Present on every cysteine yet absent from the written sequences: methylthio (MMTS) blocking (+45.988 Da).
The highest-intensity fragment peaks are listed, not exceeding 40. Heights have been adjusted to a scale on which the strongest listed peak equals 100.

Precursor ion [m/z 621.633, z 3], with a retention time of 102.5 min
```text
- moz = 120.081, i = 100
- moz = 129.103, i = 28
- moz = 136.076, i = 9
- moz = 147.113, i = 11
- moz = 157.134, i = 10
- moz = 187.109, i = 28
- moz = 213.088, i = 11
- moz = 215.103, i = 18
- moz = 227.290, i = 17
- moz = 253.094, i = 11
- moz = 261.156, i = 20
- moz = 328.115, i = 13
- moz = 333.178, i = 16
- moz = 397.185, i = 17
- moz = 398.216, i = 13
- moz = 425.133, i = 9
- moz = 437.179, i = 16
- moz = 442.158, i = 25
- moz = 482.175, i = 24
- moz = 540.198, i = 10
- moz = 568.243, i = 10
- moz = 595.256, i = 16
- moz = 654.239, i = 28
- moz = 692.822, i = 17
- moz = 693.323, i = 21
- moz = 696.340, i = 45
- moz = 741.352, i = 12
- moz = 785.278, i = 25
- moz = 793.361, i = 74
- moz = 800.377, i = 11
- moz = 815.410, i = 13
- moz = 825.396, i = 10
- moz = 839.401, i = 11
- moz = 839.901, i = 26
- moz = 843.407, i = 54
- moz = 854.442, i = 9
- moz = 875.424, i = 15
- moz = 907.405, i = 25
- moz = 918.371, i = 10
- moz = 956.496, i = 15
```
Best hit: KFGFTDFINPTLCGEK, probability 0.99
PTMs: only the fixed ones
Calculated monoisotopic mass: 1861.8743 Da
Matched intensity: 52%
Cleavages seen: 8 of 15
Annotation:
* 147.113 = y1
* 333.178 = y3
* 482.175 = y4
* 595.256 = y5
* 793.361 = y7
* 397.185 = y7²⁺
* 907.405 = y8
* 696.340 = b6
* 843.407 = b7
* 956.496 = b8
* 129.103 = y1-H2O
* 825.396 = b7-H2O
* 815.410 = a7
* 120.081 = imm(F)

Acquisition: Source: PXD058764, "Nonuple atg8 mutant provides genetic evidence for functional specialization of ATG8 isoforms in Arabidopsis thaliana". Sample from Arabidopsis thaliana. The sample: strain: Col-0; material: seedlings, 7-day-old; extract: streptavidin pull-down of biotinylated proteins, on-bead trypsin digest. Digest: trypsin. Acquisition: HCD on Orbitrap Exploris 480.